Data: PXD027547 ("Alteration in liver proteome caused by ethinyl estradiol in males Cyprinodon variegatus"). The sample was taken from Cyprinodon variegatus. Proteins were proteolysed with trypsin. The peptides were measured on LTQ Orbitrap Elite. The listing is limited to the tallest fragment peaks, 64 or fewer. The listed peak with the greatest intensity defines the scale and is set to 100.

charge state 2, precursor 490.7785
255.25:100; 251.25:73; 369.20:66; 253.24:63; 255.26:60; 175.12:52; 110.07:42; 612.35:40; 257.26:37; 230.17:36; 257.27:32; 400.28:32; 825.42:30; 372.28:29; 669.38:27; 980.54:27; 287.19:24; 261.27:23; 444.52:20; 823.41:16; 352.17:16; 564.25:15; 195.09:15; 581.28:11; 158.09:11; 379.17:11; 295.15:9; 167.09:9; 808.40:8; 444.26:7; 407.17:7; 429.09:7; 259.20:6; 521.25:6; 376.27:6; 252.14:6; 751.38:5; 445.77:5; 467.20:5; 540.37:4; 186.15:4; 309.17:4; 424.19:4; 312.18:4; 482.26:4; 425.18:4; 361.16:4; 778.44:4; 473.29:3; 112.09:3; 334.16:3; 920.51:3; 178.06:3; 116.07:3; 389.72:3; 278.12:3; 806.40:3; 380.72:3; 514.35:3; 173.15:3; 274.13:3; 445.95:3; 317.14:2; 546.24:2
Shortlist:
* (tmt)-GLPDGHR (55%)
* (tmt)-GIPDGHR (40%)
I/L variants: identical fragment masses.
Ions assigned for the leading candidate: {"H immonium": 110.07, "R-NH3 immonium": 112.09, "y1-NH3": 158.09, "y1": 175.12, "cleaved tag": 230.17, "a1": 259.20, "b1": 287.19, "y2-NH3": 295.15, "y2": 312.18, "y3-NH3": 352.17, "y3": 369.20, "a2": 372.28, "b2": 400.28, "internal PDGH": 407.17, "y4-NH3": 467.20, "p-NH3++": 482.26, "y5-NH3": 564.25, "y5": 581.28, "b4": 612.35, "b5": 669.38, "p": 980.54}